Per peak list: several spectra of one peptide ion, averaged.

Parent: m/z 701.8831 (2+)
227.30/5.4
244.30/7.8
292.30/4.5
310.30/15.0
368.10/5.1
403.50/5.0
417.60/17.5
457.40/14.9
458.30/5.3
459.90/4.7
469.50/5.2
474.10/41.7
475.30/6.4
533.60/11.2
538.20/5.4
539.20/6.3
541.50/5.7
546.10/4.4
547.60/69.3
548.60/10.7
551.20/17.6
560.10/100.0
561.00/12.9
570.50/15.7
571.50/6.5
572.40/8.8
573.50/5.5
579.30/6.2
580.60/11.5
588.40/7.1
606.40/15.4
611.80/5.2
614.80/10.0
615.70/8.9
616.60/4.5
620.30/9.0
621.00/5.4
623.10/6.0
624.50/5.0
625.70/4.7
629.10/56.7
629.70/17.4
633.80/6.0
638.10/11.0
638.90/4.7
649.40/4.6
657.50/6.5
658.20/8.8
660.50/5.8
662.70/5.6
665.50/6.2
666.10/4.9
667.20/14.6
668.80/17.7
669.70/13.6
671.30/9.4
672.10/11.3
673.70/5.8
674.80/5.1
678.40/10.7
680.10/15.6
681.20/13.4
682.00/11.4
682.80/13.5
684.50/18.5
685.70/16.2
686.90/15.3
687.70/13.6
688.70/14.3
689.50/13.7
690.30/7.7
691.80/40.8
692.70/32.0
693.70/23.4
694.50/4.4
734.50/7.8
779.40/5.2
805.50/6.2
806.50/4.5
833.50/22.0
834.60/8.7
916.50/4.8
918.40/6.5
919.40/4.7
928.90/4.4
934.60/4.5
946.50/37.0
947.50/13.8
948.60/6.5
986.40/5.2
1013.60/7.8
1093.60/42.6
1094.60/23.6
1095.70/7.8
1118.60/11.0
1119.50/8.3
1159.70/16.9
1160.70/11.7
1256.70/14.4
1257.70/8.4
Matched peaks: 310.30 (y2+); 457.40 (y3+); 570.50 (y4+); 934.60 (y7+); 1159.70 (y9+); 580.60 (y9++); 244.30 (b2+); 469.50 (b4+); 606.40 (b5+); 734.50 (b6+); 833.50 (b7+); 946.50 (b8+); 474.10 (b8++); 1093.60 (b9+); 547.60 (b9++); 1256.70 (b10+); 629.10 (b10++); 292.30 (y2-H2O+); 227.30 (b2-NH3+); 588.40 (b5-H2O+); 805.50 (a7+); 458.30 (y3+ M+1); 571.50 (y4+ M+1); 834.60 (b7+ M+1); 947.50 (b8+ M+1); 1094.60 (b9+ M+1); 1160.70 (y9+ M+1); 1257.70 (b10+ M+1)
Candidate: SRPQHQVLFYK - firm
Modifications: none | Elemental formula: C65H99N19O16 | Bonds covered: 8 of 10 | Source protein: Platelet endothelial cell adhesion molecule (Pecam1, Q3SWT0) | Protein positions: 57-67 | Species: Rattus norvegicus

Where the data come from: The sample was obtained from Rattus norvegicus. Which fragmentation method? CID. Low-resolution MS/MS; allow 0.5 m/z on fragment masses.